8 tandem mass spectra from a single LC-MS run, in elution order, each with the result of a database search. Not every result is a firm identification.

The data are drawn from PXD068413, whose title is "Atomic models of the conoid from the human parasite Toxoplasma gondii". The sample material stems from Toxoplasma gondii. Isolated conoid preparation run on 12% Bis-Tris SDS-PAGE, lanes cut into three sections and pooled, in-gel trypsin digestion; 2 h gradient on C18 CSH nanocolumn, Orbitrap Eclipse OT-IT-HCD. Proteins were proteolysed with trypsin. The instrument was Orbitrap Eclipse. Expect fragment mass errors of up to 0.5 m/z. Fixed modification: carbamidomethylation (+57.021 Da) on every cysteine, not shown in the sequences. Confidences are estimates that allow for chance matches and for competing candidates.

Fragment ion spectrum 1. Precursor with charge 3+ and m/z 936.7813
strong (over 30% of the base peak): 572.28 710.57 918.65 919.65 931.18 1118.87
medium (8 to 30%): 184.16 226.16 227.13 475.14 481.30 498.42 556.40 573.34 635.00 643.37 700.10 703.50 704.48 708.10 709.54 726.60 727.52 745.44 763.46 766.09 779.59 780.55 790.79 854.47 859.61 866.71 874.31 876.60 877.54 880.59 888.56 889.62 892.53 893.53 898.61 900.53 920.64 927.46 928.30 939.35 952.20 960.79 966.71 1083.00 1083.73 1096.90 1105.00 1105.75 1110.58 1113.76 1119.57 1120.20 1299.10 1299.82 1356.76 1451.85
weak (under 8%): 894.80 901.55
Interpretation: NPPNPPRDPNEKPPSRHPHAPPEDD via the M+1 peak
ID confidence: highly likely
Lower-ranked matches: none
What each peak is: a2 at 184.16, y4 at 475.14, y5 at 572.28, y5 iso1 at 573.34, y6 at 643.37, y13^2 at 726.60, y7 at 780.55, y14^2 at 790.79, y8 at 877.54, b8 at 888.56, b8 iso1 at 889.62, y17^2 at 960.79, b20^2 at 1118.87, y23^2 at 1299.10, b12 at 1356.76, y13 at 1451.85

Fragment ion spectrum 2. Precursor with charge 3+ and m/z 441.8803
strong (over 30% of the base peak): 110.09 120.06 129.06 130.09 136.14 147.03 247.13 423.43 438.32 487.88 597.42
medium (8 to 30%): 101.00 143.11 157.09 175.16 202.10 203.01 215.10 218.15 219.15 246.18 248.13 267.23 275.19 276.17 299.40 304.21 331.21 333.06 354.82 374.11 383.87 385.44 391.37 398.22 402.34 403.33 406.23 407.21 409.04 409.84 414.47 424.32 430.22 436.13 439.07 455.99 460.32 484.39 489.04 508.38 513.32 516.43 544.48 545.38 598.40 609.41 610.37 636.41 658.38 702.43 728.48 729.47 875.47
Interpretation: QYGVM[+15.9949]MHEIAK via the M+1 peak
ID confidence: highly likely
Lower-ranked matches: QYGVMM[+15.9949]HEIAK via the M+1 peak (less likely)
What each peak is (best match): a1 at 101.00, immonium H at 110.09, y1-H2O at 129.06, immonium Y at 136.14, y1 at 147.03, y2 at 218.15, y5^2 at 299.40, y3 at 331.21, b7-H2O^2 at 423.43, b4-H2O at 430.22, y7^2 at 438.32, y4 at 460.32, y8^2 at 487.88, y9^2 at 516.43, y5 at 597.42, y5 iso1 at 598.40, y6 at 728.48, y7 at 875.47

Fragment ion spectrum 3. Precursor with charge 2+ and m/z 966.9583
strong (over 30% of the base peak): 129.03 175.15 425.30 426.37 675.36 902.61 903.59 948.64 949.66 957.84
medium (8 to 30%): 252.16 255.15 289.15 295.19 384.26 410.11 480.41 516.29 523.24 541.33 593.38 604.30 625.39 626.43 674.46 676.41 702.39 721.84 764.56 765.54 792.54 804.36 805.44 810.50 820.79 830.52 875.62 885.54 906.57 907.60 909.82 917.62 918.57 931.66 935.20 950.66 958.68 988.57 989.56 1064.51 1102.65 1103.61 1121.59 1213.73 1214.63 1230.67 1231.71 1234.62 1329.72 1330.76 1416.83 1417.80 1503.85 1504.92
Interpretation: KEGNSSVQNALEAGEEGGR via the M+1 peak
ID confidence: almost certain
Lower-ranked matches: none
What each peak is: y1 at 175.15, y3 at 289.15, b5 at 516.29, y6 at 604.30, a7 at 674.46, y7 at 675.36, y7 iso1 at 676.41, b7 at 702.39, y8 at 804.36, y8 iso1 at 805.44, b8 at 830.52, y18^2 at 902.61, y9 at 917.62, y9 iso1 at 918.57, precursor-H2O^2 at 957.84, y10 at 988.57, y10 iso1 at 989.56, y11 at 1102.65, y11 iso1 at 1103.61, y12 at 1230.67, y12 iso1 at 1231.71, y13 at 1329.72, y13 iso1 at 1330.76, y14 at 1416.83, y14 iso1 at 1417.80, y15 at 1503.85, y15 iso1 at 1504.92

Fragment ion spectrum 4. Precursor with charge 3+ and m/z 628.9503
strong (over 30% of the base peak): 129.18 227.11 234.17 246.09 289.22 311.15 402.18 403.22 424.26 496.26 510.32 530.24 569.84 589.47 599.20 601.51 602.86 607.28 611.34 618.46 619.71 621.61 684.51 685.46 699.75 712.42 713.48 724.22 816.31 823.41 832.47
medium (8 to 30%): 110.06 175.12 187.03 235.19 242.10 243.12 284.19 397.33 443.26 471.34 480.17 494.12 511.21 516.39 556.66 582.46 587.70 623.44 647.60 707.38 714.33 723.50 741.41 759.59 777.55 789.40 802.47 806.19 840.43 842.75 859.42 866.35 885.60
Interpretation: LQCLPESTDQTDFDSK via the M+1 peak
ID confidence: almost certain
Lower-ranked matches: none
What each peak is: y1-H2O at 129.18, y3^2 at 175.12, y2 at 234.17, b2 at 242.10, b3 at 402.18, y4 at 496.26, y5 at 611.34, y12^2 at 685.46, y6 at 712.42, y6 iso1 at 713.48, b6 at 741.41, b13-H2O^2 at 759.59, y7 at 840.43

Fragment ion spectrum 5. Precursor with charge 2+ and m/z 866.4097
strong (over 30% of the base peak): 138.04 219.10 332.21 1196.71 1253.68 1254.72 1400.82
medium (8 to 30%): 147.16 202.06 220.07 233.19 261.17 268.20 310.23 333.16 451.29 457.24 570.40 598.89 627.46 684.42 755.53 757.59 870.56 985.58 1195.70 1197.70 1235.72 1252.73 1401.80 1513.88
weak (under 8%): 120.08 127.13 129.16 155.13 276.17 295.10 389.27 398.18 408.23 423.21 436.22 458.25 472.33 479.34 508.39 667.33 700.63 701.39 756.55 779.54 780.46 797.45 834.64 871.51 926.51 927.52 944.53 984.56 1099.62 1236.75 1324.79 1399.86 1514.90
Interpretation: AM[+15.9949]LFGPN[+0.9840]NDANLFYK
ID confidence: about even
Lower-ranked matches: AM[+15.9949]LFGPNN[+0.9840]DANLFYK (about even)
What each peak is (best match): immonium F at 120.08, y1-H2O at 129.16, y1 at 147.16, b2 at 219.10, y2 at 310.23, b3 at 332.21, a4 at 451.29, y3 at 457.24, y3 iso1 at 458.25, b4 at 479.34, a5 at 508.39, y4 at 570.40, y10^2 at 598.89, y11^2 at 627.46, y5-NH3 at 667.33, y5 at 684.42, y6 at 755.53, y6 iso1 at 756.55, y13^2 at 757.59, y7 at 870.56, y7 iso1 at 871.51, y8 at 984.56, y9 at 1099.62, y10 at 1196.71, y10 iso1 at 1197.70, y11-H2O at 1235.72, y11-H2O iso1 at 1236.75, y11 at 1253.68, y11 iso1 at 1254.72, y12 at 1400.82, y12 iso1 at 1401.80, y13 at 1513.88, y13 iso1 at 1514.90

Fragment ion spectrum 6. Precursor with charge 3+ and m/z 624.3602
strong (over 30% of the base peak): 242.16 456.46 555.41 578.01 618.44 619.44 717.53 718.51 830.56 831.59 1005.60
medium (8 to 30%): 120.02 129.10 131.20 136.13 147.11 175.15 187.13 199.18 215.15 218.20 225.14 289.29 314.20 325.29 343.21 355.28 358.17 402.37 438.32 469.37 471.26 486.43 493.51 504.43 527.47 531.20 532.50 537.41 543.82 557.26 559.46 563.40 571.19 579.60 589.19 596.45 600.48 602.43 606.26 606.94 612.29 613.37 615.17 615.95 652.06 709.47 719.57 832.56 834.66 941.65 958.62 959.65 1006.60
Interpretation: LQTLVATNAQLVSELAAK via the M+1 peak
ID confidence: almost certain
Lower-ranked matches: none
What each peak is: y1 at 147.11, y2 at 218.20, b2-NH3 at 225.14, b2 at 242.16, y3 at 289.29, b3 at 343.21, y4 at 402.37, b4-H2O at 438.32, b4 at 456.46, b5-H2O at 537.41, b5 at 555.41, y6 at 618.44, y6 iso1 at 619.44, b7-H2O at 709.47, y7 at 717.53, y7 iso1 at 718.51, y8 at 830.56, y8 iso1 at 831.59, y9 at 958.62

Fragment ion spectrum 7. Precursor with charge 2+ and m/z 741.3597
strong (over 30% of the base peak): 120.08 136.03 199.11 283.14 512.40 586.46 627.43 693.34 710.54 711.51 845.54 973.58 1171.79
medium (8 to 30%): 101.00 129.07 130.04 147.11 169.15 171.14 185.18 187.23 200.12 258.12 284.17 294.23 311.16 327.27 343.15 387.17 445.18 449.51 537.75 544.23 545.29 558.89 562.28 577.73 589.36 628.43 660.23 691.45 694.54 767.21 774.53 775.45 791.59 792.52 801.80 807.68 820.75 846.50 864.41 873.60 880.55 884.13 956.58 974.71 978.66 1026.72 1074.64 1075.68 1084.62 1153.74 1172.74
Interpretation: YFPTQAFN[+0.9840]FAFK
ID confidence: almost certain
Lower-ranked matches: none
What each peak is: immonium F at 120.08, y1 at 147.11, a2 at 283.14, y2 at 294.23, b2 at 311.16, y4 at 512.40, y10^2 at 586.46, y5 at 627.43, y5 iso1 at 628.43, y11^2 at 660.23, b6-NH3 at 691.45, y6 at 774.53, y7 at 845.54, y7 iso1 at 846.50, y8-NH3 at 956.58, y8 at 973.58, y8 iso1 at 974.71, y9 at 1074.64, y10 at 1171.79, y10 iso1 at 1172.74

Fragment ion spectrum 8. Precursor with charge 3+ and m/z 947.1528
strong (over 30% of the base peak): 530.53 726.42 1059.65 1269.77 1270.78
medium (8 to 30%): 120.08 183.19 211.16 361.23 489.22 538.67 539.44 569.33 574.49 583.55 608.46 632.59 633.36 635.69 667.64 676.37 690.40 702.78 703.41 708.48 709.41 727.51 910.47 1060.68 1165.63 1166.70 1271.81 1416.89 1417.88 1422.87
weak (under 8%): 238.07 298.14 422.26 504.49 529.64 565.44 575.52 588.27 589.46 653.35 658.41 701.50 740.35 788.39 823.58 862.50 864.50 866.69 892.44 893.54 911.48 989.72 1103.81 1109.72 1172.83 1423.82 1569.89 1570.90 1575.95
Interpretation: DATHSTLPSPSAVSAFPLPNFLVGAGER via the M+1 peak
ID confidence: highly likely
Lower-ranked matches: none
What each peak is: immonium F at 120.08, y3 at 361.23, y5 at 489.22, b10^2 at 504.49, y10^2 at 530.53, b12-H2O^2 at 574.49, b12^2 at 583.55, y6 at 588.27, y12^2 at 635.69, b14-H2O^2 at 667.64, b14^2 at 676.37, y7 at 701.50, b7-H2O at 708.48, b7 at 726.42, b7 iso1 at 727.51, b8 at 823.58, b9-H2O at 892.44, b9 at 910.47, b9 iso1 at 911.48, y10 at 1059.65, y10 iso1 at 1060.68, b12 at 1165.63, b12 iso1 at 1166.70, y11 at 1172.83, y12 at 1269.77, y12 iso1 at 1270.78, y13 at 1416.89, y13 iso1 at 1417.88, b15 at 1422.87, b15 iso1 at 1423.82, b16 at 1569.89, b16 iso1 at 1570.90